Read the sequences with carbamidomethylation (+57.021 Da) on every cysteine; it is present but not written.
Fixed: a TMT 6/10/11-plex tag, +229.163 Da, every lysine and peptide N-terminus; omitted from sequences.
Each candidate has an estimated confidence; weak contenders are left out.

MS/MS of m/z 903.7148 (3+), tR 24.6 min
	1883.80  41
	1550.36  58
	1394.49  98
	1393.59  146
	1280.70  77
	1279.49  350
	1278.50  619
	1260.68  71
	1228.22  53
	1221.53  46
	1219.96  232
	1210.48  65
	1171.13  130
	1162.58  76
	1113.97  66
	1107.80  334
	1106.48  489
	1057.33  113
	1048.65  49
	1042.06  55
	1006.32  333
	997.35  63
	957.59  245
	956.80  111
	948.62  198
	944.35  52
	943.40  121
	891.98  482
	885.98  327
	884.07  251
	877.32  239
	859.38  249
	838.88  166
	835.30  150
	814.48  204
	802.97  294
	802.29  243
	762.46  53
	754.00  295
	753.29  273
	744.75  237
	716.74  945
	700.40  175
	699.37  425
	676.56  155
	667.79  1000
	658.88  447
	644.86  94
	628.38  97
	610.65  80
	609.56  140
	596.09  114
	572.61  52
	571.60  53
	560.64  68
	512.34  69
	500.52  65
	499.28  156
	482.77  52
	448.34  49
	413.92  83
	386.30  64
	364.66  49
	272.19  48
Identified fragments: {"272.19": "y2", "386.30": "y3", "499.28": "y4", "628.38": "y5", "699.37": "y6", "814.48": "y7", "943.40": "y8", "1106.48": "y9", "1221.53": "y10", "1278.50": "y11", "1393.59": "y12", "1883.80": "y17", "413.92": "b5^2+", "658.88": "b10^2+", "716.74": "b11^2+", "744.75": "b12^2+", "802.29": "b13^2+", "884.07": "b14^2+", "948.62": "b15^2+", "1006.32": "b16^2+", "1162.58": "b19^2+", "1219.96": "b20^2+", "1260.68": "y11-H2O", "512.34": "b3-H3PO4", "364.66": "b5-H3PO4^2+", "560.64": "b9-H3PO4^2+", "667.79": "b11-H3PO4^2+", "753.29": "b13-H3PO4^2+", "835.30": "b14-H3PO4^2+", "956.80": "b16-H3PO4^2+", "1057.33": "b18-H3PO4^2+", "1113.97": "b19-H3PO4^2+", "1210.48": "b20-H2O^2+", "609.56": "b9^2+ or b10-H3PO4^2+", "700.40": "y6 iso1", "944.35": "y8 iso1", "1279.49": "y11 iso1", "1394.49": "y12 iso1"}
Putative peptide: GRS[+79.9663]SESSCGVDGDYEDAELNPR
Confidence: about even, 50%
Alternatives: GRSS[+79.9663]ESSCGVDGDYEDAELNPR - about even, 40%
Positional isomers that this scan does not fully resolve.

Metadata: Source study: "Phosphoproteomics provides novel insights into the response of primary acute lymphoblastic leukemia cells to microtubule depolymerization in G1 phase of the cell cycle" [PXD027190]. The biological material was derived from Homo sapiens. Sample details: strain: ALL-5 primary acute lymphoblastic leukemia cells; material: cells (G1 phase, elutriated); health: acute lymphoblastic leukemia; medium: Iscove's Modified Dulbecco's Medium with supplements; extract: phosphopeptide enriched (TiO2 and Fe-NTA). Protein cleavage by trypsin. Instrument of acquisition: Orbitrap Fusion Lumos. Expect fragment mass errors of up to 0.5 m/z.